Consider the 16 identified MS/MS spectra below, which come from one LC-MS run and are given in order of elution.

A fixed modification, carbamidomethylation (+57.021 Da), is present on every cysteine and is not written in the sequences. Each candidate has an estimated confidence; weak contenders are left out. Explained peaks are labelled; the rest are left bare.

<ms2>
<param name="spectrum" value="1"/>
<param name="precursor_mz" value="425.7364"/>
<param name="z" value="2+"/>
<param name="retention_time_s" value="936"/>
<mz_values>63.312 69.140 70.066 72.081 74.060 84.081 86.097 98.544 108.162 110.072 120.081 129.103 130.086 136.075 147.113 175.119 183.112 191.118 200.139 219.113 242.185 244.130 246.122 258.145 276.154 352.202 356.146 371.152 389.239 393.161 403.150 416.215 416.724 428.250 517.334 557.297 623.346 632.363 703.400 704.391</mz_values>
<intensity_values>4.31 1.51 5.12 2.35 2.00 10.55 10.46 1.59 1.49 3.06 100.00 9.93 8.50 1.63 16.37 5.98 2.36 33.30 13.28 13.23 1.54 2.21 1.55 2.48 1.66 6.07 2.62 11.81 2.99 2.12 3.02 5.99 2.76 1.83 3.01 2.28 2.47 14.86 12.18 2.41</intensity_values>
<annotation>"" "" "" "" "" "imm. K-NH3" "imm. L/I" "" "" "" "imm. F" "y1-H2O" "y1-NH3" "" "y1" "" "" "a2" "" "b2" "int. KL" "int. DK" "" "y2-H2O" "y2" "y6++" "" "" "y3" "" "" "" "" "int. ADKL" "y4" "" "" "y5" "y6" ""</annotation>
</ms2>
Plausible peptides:
1. FADKLEK, very strong, 99%
Chemical formula: C39H63N9O12 | Theoretical neutral mass: 849.4596 Da | Source protein: Isocitrate dehydrogenase [NADP] (PSYICH_LOCUS5210, A0A9P0CM69) | Position in protein: 387-393 | Neutral mass: 849.458 Da

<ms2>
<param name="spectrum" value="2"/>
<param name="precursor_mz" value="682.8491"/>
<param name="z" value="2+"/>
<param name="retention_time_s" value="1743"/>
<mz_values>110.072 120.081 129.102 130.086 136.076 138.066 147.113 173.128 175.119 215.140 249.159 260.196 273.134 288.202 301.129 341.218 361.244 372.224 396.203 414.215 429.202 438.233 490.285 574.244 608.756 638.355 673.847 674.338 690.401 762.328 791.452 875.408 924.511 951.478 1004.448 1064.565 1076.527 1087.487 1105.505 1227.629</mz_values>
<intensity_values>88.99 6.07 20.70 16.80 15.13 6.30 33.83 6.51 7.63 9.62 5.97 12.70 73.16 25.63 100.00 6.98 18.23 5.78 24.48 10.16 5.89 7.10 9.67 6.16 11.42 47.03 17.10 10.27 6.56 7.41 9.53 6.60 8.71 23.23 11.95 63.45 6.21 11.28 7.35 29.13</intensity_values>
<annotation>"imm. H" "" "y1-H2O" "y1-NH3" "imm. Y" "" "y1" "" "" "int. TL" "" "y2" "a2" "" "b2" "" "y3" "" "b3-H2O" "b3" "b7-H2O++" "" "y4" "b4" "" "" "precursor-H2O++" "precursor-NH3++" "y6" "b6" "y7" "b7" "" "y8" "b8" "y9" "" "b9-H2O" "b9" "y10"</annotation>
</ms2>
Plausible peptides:
1. HYLCTSIETLK, very strong, 99%
Chemical formula: C60H97N15O19S | Theoretical neutral mass: 1363.6806 Da | Source protein: ATP-dependent 6-phosphofructokinase (PSYICH_LOCUS2601, A0A9P0CLU4) | Position in protein: 732-742 | Neutral mass: 1363.684 Da

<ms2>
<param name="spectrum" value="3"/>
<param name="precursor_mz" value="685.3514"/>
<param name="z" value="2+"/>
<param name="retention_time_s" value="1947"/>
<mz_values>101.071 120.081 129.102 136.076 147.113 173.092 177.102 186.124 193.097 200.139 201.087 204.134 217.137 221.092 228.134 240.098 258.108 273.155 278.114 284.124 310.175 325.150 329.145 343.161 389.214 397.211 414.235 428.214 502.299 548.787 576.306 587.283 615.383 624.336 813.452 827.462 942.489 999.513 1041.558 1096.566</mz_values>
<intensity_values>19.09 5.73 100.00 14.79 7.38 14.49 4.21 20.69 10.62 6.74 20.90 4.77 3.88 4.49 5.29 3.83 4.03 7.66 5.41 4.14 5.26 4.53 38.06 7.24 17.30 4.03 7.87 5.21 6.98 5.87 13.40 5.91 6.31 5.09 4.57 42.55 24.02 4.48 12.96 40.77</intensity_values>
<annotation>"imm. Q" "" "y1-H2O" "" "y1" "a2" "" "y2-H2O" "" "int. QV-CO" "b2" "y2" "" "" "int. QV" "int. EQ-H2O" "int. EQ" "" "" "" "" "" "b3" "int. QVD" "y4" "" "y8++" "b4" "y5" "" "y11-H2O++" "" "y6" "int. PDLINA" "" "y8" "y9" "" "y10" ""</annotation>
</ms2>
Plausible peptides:
1. AEQVDPDLINAGK, very strong, 99%
Chemical formula: C58H96N16O22 | Theoretical neutral mass: 1368.6885 Da | Source protein: Succinyl-CoA:3-ketoacid-coenzyme A transferase (PSYICH_LOCUS3813, A0A9P0G913) | Position in protein: 361-373 | Neutral mass: 1368.688 Da

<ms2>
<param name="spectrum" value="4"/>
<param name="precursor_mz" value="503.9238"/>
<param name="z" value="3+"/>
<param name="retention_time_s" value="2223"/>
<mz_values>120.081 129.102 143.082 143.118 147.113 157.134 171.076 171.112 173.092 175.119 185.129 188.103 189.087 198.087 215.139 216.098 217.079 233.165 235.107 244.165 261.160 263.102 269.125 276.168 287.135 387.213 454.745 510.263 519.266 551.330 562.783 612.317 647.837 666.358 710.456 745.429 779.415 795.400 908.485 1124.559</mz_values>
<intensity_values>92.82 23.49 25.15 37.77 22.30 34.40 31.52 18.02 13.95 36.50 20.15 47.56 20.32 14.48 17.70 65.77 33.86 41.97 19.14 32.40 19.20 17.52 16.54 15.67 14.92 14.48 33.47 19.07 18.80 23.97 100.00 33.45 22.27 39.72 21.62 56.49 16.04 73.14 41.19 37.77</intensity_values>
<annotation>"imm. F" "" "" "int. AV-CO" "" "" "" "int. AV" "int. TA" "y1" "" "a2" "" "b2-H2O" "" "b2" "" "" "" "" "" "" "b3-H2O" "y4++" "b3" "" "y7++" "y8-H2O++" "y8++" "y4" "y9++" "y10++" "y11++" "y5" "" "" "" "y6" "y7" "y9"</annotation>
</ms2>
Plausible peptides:
1. NTAVSEIEDTFKR, very strong, 99%
Chemical formula: C64H104N18O24 | Theoretical neutral mass: 1508.7471 Da | Source protein: V-type proton ATPase subunit F (PSYICH_LOCUS2141, A0A9P0G843) | Position in protein: 46-58 | Neutral mass: 1508.750 Da

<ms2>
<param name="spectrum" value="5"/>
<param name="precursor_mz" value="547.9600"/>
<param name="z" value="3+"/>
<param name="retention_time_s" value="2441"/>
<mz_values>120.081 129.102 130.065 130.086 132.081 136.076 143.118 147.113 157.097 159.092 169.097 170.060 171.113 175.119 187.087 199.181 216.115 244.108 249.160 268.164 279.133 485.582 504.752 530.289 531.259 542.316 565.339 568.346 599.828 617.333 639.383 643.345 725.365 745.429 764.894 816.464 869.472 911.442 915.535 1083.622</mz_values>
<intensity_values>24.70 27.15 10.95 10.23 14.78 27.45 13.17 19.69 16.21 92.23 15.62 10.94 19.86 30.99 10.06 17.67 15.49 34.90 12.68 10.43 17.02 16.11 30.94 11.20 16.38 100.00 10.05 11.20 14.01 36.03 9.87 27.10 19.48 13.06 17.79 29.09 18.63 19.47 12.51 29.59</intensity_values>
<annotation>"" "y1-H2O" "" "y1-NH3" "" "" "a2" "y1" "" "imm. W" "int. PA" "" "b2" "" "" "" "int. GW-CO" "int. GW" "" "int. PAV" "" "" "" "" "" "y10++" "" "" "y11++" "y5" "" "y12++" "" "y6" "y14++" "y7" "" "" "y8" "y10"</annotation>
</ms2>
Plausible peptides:
1. LGWSDPAVAKPMLEK, very strong, 99%
Chemical formula: C75H120N18O21S | Theoretical neutral mass: 1640.8596 Da | Source protein: Ketoreductase domain-containing protein (PSYICH_LOCUS8297, A0A9P0CQE6) | Position in protein: 189-203 | Neutral mass: 1640.858 Da

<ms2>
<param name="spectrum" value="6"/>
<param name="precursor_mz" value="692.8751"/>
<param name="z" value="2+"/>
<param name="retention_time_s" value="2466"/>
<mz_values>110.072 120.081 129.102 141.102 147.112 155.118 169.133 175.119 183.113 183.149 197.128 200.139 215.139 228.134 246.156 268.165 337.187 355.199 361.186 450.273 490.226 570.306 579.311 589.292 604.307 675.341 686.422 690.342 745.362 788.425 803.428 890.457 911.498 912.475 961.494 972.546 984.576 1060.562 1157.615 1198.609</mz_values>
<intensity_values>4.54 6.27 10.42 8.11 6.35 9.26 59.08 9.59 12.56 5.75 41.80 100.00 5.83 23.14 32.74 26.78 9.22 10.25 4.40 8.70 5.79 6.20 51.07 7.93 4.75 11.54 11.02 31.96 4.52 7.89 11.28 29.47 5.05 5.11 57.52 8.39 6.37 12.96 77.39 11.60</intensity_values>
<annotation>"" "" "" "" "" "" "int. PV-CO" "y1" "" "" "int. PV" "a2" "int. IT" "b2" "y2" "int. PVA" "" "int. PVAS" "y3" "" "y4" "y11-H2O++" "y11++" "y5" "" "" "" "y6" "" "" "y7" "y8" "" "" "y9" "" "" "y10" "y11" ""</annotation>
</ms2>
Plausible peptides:
1. NIPVASITVEDAR, very strong, 99%
Chemical formula: C59H101N17O21 | Theoretical neutral mass: 1383.7358 Da | Source protein: Carboxypeptidase Q (PSYICH_LOCUS3132, A0A9P0CGI2) | Position in protein: 121-133 | Neutral mass: 1383.736 Da

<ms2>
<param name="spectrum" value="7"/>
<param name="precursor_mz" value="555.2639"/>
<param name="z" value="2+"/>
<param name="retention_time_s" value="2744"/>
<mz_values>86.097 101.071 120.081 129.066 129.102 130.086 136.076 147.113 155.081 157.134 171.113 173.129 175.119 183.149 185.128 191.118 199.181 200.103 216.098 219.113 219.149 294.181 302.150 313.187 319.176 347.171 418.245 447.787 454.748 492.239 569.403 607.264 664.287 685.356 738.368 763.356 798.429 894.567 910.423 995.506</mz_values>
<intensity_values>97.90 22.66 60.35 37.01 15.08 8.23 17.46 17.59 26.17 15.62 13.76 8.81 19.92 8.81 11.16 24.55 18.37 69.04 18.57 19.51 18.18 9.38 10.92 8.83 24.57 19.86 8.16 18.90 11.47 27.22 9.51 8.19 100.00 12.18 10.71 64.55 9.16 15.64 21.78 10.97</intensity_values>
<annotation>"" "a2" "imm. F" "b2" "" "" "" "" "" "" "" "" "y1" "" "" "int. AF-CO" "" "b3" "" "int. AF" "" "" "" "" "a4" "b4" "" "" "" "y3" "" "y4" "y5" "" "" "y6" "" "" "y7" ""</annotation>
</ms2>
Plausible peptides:
1. GAAFVGDMWR, very strong, 99%
Chemical formula: C50H72N14O13S | Theoretical neutral mass: 1108.5124 Da | Source protein: Uncharacterized protein (PSYICH_LOCUS3710, A0A9P0CPN2) | Position in protein: 717-726 | Neutral mass: 1108.513 Da

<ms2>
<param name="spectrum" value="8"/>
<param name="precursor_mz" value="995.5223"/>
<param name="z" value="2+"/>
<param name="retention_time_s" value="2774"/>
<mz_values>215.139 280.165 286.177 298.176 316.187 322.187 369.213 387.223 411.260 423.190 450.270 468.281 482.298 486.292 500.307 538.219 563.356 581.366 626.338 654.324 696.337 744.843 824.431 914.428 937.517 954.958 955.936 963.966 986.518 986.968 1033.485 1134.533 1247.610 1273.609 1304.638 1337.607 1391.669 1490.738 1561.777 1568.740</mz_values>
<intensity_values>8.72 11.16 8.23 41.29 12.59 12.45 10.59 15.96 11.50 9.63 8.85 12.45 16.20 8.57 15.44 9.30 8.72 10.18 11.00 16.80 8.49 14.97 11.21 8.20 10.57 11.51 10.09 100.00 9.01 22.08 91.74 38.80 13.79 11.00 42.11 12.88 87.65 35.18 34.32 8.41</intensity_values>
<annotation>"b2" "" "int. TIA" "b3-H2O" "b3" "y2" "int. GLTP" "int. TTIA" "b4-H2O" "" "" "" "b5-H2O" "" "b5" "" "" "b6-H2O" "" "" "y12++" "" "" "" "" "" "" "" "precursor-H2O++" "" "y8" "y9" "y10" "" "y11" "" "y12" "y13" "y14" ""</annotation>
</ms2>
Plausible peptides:
1. LTTIAVSGLTPGHQYEFR, very strong, 99%
Chemical formula: C90H140N24O27 | Theoretical neutral mass: 1989.0320 Da | Source protein: non-specific serine/threonine protein kinase (PSYICH_LOCUS4557, A0A9P0CR31) | Position in protein: 7846-7863 | Neutral mass: 1989.030 Da

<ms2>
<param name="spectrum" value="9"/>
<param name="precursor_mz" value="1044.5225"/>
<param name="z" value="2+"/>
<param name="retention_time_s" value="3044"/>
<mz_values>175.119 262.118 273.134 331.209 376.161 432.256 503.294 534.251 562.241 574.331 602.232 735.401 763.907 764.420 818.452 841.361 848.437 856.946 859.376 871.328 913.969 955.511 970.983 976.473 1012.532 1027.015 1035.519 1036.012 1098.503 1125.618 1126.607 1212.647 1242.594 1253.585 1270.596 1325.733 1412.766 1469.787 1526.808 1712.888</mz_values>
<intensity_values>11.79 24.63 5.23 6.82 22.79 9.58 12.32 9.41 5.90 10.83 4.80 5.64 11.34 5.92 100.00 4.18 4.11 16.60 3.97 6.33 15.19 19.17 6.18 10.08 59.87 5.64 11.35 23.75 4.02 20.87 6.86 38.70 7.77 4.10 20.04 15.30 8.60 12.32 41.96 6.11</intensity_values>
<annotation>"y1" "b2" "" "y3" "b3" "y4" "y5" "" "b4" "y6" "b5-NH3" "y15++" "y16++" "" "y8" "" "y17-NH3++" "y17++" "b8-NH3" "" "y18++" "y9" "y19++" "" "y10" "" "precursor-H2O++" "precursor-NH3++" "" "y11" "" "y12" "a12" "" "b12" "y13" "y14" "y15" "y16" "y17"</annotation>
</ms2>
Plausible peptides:
1. FNNWGGSLSIGHPFAATGVR, very strong, 99%
Chemical formula: C95H138N28O26 | Theoretical neutral mass: 2087.0337 Da | Source protein: acetyl-CoA C-acyltransferase (PSYICH_LOCUS14316, A0A9P0DD85) | Position in protein: 413-432 | Neutral mass: 2087.030 Da

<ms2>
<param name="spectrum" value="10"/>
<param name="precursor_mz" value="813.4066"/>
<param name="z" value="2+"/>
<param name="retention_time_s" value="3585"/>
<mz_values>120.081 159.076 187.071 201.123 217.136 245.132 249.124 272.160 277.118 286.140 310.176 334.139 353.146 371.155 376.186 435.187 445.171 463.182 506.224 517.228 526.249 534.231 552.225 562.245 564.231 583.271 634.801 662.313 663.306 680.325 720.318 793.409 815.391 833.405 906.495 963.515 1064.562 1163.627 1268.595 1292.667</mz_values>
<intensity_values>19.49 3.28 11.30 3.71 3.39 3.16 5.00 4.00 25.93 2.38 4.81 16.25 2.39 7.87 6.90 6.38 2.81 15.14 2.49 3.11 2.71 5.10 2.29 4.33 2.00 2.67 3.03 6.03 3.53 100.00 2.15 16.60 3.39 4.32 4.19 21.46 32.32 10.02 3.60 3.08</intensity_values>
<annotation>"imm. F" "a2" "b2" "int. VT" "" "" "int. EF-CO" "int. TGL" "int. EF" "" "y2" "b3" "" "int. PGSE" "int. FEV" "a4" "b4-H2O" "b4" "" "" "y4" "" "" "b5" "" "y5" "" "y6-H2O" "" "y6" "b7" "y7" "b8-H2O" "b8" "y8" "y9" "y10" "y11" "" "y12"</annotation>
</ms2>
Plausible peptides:
1. GEFEVTGLIPGSEYK, very strong, 99%
Chemical formula: C74H112N16O25 | Theoretical neutral mass: 1624.7985 Da | Source protein: non-specific serine/threonine protein kinase (PSYICH_LOCUS4557, A0A9P0CR31) | Position in protein: 2724-2738 | Neutral mass: 1624.799 Da

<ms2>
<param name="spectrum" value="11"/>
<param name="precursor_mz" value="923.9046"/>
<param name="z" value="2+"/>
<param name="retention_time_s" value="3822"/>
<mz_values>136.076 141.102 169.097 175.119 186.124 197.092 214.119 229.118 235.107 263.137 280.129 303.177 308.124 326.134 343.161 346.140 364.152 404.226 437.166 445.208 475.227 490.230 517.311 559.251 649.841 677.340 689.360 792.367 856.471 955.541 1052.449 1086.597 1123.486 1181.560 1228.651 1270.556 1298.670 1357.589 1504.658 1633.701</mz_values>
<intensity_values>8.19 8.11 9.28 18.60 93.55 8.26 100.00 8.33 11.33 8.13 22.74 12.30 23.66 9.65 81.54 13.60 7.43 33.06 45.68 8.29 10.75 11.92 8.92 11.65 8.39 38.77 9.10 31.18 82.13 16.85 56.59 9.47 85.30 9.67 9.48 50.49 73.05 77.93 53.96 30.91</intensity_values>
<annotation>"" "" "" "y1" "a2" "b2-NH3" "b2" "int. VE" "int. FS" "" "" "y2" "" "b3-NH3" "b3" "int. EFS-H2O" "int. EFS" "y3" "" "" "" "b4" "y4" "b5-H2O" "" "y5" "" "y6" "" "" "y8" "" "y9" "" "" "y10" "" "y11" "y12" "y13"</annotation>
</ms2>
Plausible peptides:
1. NVEFSFAEMDCITQR, very strong, 99%
Chemical formula: C78H119N21O27S2 | Theoretical neutral mass: 1845.8026 Da | Source protein: Uncharacterized protein (PSYICH_LOCUS15751, A0A9P0GH83) | Position in protein: 321-335 | Neutral mass: 1845.795 Da

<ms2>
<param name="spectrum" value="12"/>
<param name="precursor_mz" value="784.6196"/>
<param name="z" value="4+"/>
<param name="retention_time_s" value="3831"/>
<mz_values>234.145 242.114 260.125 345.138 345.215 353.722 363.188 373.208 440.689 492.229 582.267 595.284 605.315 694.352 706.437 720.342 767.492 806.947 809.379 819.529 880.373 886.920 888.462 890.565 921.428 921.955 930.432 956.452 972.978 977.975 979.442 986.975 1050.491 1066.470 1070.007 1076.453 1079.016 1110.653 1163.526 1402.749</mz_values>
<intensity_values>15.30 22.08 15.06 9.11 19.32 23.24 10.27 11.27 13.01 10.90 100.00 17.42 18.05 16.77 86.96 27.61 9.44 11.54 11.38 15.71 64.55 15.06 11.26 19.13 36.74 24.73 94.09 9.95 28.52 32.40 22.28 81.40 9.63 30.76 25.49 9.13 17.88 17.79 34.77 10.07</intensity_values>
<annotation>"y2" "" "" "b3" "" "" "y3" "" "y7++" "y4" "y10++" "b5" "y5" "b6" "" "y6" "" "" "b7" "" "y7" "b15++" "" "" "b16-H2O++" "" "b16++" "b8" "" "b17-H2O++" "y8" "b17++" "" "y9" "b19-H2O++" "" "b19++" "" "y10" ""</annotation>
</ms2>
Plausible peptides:
1. SEQLHVDFSAFERPESIPSVCDLEESK, very strong, 99%
Chemical formula: C135H207N35O49S | Theoretical neutral mass: 3134.4503 Da | Source protein: Uncharacterized protein (PSYICH_LOCUS1629, A0A9P0G8E7) | Position in protein: 642-668 | Neutral mass: 3134.449 Da

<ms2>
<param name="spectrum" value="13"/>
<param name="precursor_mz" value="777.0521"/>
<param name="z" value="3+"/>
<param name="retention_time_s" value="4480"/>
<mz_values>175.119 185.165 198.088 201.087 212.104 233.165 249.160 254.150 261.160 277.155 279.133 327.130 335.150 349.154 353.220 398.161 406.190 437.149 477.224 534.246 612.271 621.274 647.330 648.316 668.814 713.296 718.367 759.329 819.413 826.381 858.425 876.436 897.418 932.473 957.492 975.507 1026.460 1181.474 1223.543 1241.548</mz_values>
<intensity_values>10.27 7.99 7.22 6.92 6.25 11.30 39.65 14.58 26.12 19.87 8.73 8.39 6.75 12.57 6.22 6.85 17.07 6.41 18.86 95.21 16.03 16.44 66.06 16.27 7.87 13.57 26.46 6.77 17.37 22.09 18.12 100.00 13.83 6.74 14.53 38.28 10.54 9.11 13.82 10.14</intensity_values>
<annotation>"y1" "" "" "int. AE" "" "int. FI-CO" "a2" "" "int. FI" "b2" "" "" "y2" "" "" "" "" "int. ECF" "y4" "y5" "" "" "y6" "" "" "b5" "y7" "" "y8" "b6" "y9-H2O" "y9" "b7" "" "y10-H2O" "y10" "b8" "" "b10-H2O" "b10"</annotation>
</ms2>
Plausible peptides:
1. YIECFIAEQSLVGTAIGAACR, very strong, 99%
Chemical formula: C101H161N27O32S2 | Theoretical neutral mass: 2328.1242 Da | Source protein: transketolase (PSYICH_LOCUS4261, A0A9P0CRY4) | Position in protein: 364-384 | Neutral mass: 2328.134 Da

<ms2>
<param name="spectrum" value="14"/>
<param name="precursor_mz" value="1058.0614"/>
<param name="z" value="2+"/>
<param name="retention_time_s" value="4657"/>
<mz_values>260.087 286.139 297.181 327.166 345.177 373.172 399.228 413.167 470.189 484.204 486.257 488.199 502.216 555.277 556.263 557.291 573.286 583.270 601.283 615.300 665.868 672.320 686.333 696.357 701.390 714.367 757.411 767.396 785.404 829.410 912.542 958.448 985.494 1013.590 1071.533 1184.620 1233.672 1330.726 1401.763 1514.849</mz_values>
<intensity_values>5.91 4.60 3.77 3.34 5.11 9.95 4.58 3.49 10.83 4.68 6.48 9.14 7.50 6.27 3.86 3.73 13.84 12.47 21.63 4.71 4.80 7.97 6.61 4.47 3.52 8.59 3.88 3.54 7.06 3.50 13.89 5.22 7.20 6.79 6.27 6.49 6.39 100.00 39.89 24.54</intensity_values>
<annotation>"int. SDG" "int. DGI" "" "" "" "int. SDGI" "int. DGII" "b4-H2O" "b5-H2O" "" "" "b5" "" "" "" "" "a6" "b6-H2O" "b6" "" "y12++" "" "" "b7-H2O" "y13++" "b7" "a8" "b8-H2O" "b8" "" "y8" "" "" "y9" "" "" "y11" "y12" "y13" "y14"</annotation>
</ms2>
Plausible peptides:
1. EVSDGIIAPGYTPEALELLK, strong, 90%
Chemical formula: C96H155N21O32 | Theoretical neutral mass: 2114.1147 Da | Source protein: Bifunctional purine biosynthesis protein ATIC (PSYICH_LOCUS1701, A0A9P0CFK2) | Position in protein: 338-357 | Neutral mass: 2114.108 Da

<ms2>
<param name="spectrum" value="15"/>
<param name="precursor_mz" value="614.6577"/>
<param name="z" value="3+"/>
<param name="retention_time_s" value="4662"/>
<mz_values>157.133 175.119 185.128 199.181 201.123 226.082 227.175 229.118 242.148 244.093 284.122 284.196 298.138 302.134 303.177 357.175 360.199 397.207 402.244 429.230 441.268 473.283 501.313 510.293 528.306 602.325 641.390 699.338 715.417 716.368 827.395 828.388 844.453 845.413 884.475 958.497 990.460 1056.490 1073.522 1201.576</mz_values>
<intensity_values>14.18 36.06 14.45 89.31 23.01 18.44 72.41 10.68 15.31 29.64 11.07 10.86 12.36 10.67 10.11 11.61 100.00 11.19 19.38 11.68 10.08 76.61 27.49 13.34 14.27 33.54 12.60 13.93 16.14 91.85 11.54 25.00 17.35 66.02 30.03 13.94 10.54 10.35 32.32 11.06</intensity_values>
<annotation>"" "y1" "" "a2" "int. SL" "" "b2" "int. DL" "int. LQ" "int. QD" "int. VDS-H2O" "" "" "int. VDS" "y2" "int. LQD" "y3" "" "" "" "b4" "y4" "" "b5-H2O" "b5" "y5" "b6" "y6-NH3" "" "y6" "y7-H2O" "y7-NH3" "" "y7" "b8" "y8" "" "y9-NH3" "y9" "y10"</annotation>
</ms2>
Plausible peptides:
1. LLVDSLQDLENELGQR, very strong, 99%
Chemical formula: C78H132N22O29 | Theoretical neutral mass: 1840.9531 Da | Neutral mass: 1840.951 Da

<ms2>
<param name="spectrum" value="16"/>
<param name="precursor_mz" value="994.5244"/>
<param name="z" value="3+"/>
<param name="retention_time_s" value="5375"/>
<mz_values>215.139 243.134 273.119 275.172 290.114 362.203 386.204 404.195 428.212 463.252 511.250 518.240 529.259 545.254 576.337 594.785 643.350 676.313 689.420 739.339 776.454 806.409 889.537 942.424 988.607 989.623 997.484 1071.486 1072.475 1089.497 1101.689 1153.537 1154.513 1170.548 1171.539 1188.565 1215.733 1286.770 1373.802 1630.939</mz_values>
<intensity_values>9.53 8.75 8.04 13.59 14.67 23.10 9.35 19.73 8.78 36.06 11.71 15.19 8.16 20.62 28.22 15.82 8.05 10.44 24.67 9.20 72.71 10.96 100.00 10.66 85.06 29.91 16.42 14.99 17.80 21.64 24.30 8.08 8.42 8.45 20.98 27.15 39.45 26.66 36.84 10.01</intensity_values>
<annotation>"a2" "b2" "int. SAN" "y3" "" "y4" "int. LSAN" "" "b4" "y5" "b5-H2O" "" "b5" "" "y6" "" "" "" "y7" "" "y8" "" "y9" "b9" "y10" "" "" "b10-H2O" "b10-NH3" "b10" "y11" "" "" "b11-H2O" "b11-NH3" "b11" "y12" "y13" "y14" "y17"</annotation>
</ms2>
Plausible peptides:
1. ELANTQNGNFVYSGLSANLVLSLLTSGAK, very strong, 99%
Chemical formula: C131H213N35O44 | Theoretical neutral mass: 2980.5506 Da | Source protein: Serpin domain-containing protein (PSYICH_LOCUS5974, A0A9P0CSX8) | Position in protein: 41-69 | Neutral mass: 2980.551 Da

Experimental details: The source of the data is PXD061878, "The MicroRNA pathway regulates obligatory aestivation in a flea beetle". The sample derives from Psylliodes chrysocephalus. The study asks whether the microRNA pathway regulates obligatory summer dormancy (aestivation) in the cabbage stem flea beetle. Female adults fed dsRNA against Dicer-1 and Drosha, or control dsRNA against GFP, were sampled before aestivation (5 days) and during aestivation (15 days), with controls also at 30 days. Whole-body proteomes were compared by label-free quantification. Whole bodies of four females pooled, urea/thiourea extraction, chloroform/methanol precipitation, trypsin digestion in RapiGest, C18 StageTip cleanup; nano-LC reversed phase on Q Exactive HF, data-dependent top-10 HCD, label-free quantification in MaxQuant. Recorded for this sample: material: whole body, adult females (pool of 4). For digestion, trypsin was used. Frag. method: HCD.